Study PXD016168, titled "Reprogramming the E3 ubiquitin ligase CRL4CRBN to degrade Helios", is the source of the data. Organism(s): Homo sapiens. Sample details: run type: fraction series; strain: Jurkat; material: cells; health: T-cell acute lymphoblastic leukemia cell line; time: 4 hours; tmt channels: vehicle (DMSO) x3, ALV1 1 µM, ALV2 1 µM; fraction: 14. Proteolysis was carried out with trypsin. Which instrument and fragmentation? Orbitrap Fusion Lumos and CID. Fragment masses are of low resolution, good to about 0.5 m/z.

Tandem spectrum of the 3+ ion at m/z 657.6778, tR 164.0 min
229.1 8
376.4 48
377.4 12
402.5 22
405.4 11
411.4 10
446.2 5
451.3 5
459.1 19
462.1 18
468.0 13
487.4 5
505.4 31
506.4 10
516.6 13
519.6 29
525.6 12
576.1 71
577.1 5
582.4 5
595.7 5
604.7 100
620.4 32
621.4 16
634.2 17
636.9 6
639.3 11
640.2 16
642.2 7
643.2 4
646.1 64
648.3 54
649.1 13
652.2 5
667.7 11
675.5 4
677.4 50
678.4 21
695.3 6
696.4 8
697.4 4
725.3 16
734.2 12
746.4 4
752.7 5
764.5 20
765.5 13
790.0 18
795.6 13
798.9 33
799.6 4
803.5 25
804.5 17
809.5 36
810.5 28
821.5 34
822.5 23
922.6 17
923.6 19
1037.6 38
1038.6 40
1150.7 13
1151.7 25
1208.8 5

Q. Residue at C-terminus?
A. K, that is, lysine.

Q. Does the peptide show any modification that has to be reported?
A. Yes, the peptide has a TMT 6/10/11-plex tag on the N-terminus and a TMT 6/10/11-plex tag on K14.

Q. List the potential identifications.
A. (tmt)-YDMGILDLGSGDEK(tmt)
Match confidence: confident, 99%

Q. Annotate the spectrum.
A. y1 (376.4), y1 13C (377.4), b5++ (405.4), y6++ (411.4), b6++ (462.1), y7++ (468.0), y2-H2O (487.4), y2 (505.4), y2 13C (506.4), y8-H2O++ (516.6), b7++ (519.6), y8++ (525.6), b8++ (576.1), b9++ (604.7), y3 (620.4), b3 (639.3), b10++ (648.3), y4 (677.4), b4 (696.4), b4 13C (697.4), b12++ (734.2), y5-H2O (746.4), y5 (764.5), y5 13C (765.5), y13++ (790.0), b13++ (798.9), y6-H2O (803.5), b5 (809.5), y6 (821.5), y6 13C (822.5), b6 (922.6), b7 (1037.6), b8 (1150.7)

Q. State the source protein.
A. Protein strawberry notch homolog 1 (SBNO1, A3KN83), residues 1142 to 1155.

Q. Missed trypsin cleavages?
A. Count: 0.